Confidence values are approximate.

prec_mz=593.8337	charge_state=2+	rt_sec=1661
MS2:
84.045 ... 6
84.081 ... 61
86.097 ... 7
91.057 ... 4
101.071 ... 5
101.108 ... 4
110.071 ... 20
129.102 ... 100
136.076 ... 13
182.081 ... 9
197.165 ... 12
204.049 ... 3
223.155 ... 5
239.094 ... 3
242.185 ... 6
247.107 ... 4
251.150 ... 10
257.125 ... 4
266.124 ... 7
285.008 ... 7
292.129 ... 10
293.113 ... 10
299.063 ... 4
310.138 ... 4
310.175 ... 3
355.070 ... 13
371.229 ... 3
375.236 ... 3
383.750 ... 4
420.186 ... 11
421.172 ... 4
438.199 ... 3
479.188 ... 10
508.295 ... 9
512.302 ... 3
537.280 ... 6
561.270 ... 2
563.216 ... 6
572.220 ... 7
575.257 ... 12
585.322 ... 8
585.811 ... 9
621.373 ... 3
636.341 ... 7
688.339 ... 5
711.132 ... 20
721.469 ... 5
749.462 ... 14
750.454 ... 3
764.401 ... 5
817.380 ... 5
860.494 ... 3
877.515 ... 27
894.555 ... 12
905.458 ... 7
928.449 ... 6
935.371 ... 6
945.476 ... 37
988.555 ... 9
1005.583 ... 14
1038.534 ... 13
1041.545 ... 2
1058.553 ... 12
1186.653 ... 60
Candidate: KIKELHQQY, probability 0.99
Modifications: none
Formula: C54H87N15O15
Theoretical neutral mass: 1185.6506 Da
Precursor error: +1.9 ppm
From protein: Lysine-specific histone demethylase 1A (KDM1A, O60341)
Protein's organism: Homo sapiens
Neutral mass: 1185.653 Da
Labelled peaks:
immonium K-NH3 84.081
p+ 1186.653
y7+ 945.476
b7+ 877.515
immonium H 110.071
b6+ 749.462
b8+ 1005.583
immonium Y 136.076
y4+ 575.257
y8+ 1058.553
y3-H2O+ 420.186
y2-H2O+ 292.129
y2-NH3+ 293.113
y1+ 182.081
b8-NH3+ 988.555
p-NH3++ 585.322
immonium L/I 86.097
b2+ 242.185
immonium E-H2O 84.045
y7-NH3+ 928.449
y6+ 817.380
immonium Q 101.071
y5+ 688.339
a6+ 721.469
y2+ 310.138
a1+ 101.108
y3-NH3+ 421.172
b6++ 375.236
internal IKE 371.229
b7-NH3+ 860.494
y3+ 438.199
y8-NH3+ 1041.545

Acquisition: The sample derives from Homo sapiens. Sample details: extract: MHC class I immunoprecipitated peptides. These peptides were analyzed without prior protease digestion. Measured on orbitrap.